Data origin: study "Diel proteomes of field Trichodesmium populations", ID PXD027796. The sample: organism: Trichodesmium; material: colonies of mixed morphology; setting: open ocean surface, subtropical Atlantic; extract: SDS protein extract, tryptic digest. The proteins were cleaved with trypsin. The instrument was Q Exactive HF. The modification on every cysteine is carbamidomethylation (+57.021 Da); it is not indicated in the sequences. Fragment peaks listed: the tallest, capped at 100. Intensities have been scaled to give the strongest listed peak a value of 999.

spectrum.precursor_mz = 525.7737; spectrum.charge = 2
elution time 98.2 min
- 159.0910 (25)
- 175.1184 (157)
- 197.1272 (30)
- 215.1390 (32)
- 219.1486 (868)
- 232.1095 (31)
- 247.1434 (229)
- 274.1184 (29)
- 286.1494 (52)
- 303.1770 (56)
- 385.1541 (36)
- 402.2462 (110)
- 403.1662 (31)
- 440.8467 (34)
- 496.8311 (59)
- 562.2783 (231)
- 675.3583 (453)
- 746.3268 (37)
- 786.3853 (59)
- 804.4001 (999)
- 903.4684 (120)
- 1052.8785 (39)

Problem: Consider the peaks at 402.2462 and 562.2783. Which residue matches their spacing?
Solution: gap=160.0321; residue=cysteine (C) with carbamidomethylation; residue mass=160.0306

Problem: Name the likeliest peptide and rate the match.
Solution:
* FVELCVQR 0.99

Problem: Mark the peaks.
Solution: 175.1184 y1, 219.1486 a2, 247.1434 b2, 286.1494 y2-NH3, 303.1770 y2, 385.1541 internal ELC-H2O, 402.2462 y3, 403.1662 internal ELC, 562.2783 y4, 675.3583 y5, 786.3853 y6-H2O, 804.4001 y6, 903.4684 y7

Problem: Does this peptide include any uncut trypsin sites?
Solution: Missed sites: 0.